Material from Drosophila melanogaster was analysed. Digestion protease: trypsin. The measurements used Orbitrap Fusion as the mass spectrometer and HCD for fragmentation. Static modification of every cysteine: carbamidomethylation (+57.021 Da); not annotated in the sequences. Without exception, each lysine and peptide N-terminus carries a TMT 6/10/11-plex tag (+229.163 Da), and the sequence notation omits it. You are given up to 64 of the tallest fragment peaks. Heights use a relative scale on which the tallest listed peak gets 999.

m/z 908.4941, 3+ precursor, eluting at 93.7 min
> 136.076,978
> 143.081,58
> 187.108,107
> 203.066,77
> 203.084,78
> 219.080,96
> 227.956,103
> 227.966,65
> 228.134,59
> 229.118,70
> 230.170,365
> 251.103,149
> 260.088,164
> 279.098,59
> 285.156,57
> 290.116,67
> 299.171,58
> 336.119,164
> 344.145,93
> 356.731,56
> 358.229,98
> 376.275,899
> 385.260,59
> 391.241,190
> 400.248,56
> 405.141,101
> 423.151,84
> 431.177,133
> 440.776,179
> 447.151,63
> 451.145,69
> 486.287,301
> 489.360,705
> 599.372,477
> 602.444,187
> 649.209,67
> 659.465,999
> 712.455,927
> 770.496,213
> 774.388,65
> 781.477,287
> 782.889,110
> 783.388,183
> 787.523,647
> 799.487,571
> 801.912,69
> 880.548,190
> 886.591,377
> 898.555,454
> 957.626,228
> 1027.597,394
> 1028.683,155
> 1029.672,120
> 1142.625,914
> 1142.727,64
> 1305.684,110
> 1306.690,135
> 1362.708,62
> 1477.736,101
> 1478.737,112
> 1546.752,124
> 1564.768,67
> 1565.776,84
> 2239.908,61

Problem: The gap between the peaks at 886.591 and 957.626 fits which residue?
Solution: A difference of 71.035 is observed; it matches alanine (A), residue mass 71.037.

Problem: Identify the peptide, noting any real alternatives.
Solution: QQLLSVEDYGDSMAAVQGLLK
Estimated probability: 99%

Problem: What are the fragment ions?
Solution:
  136.076 imm Y
  143.081 internal AA
  187.108 internal SV
  203.066 internal DS
  203.084 internal MA
  219.080 internal SM
  228.134 internal VQ
  229.118 internal VE
  230.170 cleaved tag
  251.103 internal DY-CO
  260.088 internal GDS
  279.098 internal DY
  285.156 internal VQG
  290.116 internal SMA
  299.171 internal AVQ
  336.119 internal DYG
  344.145 internal VED
  358.229 b1
  376.275 y1
  405.141 internal DSMA
  423.151 internal YGDS
  431.177 internal SVED
  451.145 internal DYGD
  486.287 b2
  489.360 y2
  599.372 b3
  602.444 y3
  659.465 y4
  712.455 b4
  770.496 y5-NH3
  781.477 b5-H2O
  787.523 y5
  799.487 b5
  880.548 b6-H2O
  886.591 y6
  898.555 b6
  957.626 y7
  1027.597 b7
  1142.625 b8
  1305.684 b9
  1306.690 b9 isotope
  1362.708 b10
  1477.736 b11
  1478.737 b11 isotope
  1546.752 b12-H2O
  1564.768 b12
  1565.776 b12 isotope